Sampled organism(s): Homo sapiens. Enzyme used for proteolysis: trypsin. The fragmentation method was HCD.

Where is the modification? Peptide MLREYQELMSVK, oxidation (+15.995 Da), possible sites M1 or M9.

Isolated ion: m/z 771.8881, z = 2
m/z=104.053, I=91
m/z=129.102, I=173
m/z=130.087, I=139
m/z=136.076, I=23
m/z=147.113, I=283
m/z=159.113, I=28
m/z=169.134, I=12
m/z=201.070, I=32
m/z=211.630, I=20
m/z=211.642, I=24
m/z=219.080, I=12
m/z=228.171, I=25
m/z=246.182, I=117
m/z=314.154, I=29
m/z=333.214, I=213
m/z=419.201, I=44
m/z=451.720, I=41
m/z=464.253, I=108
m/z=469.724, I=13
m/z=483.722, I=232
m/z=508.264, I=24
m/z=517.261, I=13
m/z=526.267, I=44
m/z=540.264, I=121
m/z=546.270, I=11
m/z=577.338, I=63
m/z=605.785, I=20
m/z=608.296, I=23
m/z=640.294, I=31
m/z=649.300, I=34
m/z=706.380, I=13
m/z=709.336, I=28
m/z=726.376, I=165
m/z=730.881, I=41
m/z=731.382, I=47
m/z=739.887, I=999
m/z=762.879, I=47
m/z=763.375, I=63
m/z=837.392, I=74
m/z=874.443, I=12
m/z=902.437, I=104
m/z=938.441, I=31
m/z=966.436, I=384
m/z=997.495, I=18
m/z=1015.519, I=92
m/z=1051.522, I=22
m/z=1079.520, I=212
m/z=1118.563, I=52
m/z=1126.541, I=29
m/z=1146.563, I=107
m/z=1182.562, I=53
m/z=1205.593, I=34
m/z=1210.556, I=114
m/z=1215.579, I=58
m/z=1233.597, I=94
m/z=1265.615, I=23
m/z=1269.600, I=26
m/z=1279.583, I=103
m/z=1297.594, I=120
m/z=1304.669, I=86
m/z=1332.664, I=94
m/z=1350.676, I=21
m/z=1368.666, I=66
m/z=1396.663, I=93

ion(s): b7 2+ at 483.722, b7 at 966.436 and b8 at 1079.520 | fits: M1 | does not fit: M9. The peptide is M[+15.9949]LREYQELMSVK, with the modification on M1.

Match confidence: 99%
Assignments: 147.113 y1, 246.182 y2, 333.214 y3, 464.253 y4, 577.338 y5, 706.380 y6, 997.495 y8, 1126.541 y9, 546.270 b4, 709.336 b5, 837.392 b6, 419.201 b6 2+, 966.436 b7, 483.722 b7 2+, 1079.520 b8, 540.264 b8 2+, 1210.556 b9, 605.785 b9 2+, 1297.594 b10, 649.300 b10 2+, 1396.663 b11, 129.102 y1-H2O, 130.087 y1-NH3, 228.171 y2-H2O, 1265.615 y10-NH3, 902.437 b7-CH4SO, 1015.519 b8-CH4SO, 1146.563 b9-CH4SO, 1233.597 b10-CH4SO, 1279.583 b10-H2O, 640.294 b10-H2O 2+, 1332.664 b11-CH4SO, 938.441 a7, 1051.522 a8, 1182.562 a9, 1269.600 a10, 1368.666 a11, 739.887 precursor-CH4SO 2+, 762.879 precursor-H2O 2+, 763.375 precursor-NH3 2+, 201.070 int MS-H2O, 219.080 int MS, 104.053 imm M, 136.076 imm Y